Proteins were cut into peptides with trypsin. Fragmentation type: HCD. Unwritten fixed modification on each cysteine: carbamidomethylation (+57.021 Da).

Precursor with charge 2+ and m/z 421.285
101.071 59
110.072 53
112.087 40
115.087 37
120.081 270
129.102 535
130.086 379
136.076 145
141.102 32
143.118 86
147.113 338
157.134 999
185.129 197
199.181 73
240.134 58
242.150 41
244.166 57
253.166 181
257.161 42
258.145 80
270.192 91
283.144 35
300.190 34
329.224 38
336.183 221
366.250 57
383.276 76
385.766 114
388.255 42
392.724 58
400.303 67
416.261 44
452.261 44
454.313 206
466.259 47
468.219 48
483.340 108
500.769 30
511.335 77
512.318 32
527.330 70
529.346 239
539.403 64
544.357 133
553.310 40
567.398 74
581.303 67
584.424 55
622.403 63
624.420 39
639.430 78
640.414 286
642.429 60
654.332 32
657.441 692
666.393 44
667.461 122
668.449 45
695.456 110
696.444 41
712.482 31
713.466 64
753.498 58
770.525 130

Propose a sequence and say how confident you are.
ALLRLQK
Est. probability: 99%

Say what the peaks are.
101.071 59 imm(Q)
110.072 53 ?
112.087 40 imm(R-NH3)
115.087 37 ?
120.081 270 ?
129.102 535 y1-H2O
130.086 379 y1-NH3
136.076 145 ?
141.102 32 ?
143.118 86 ?
147.113 338 y1
157.134 999 a2
185.129 197 b2
199.181 73 ?
240.134 58 ?
242.150 41 int LQ
244.166 57 ?
253.166 181 ?
257.161 42 y2-H2O
258.145 80 y2-NH3
270.192 91 int LR
283.144 35 ?
300.190 34 ?
329.224 38 y5(2+)
336.183 221 ?
366.250 57 ?
383.276 76 int LLR
385.766 114 y6(2+)
388.255 42 y3
392.724 58 ?
400.303 67 ?
416.261 44 ?
452.261 44 ?
454.313 206 b4
466.259 47 ?
468.219 48 ?
483.340 108 ?
500.769 30 ?
511.335 77 int LRLQ
512.318 32 ?
527.330 70 y4-NH3
529.346 239 ?
539.403 64 a5
544.357 133 y4
553.310 40 ?
567.398 74 b5
581.303 67 ?
584.424 55 ?
622.403 63 ?
624.420 39 ?
639.430 78 ?
640.414 286 y5-NH3
642.429 60 ?
654.332 32 ?
657.441 692 y5
666.393 44 ?
667.461 122 a6
668.449 45 ?
695.456 110 b6
696.444 41 ?
712.482 31 ?
713.466 64 ?
753.498 58 y6-NH3
770.525 130 y6

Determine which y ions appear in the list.
y1, y3, y4, y5 and y6.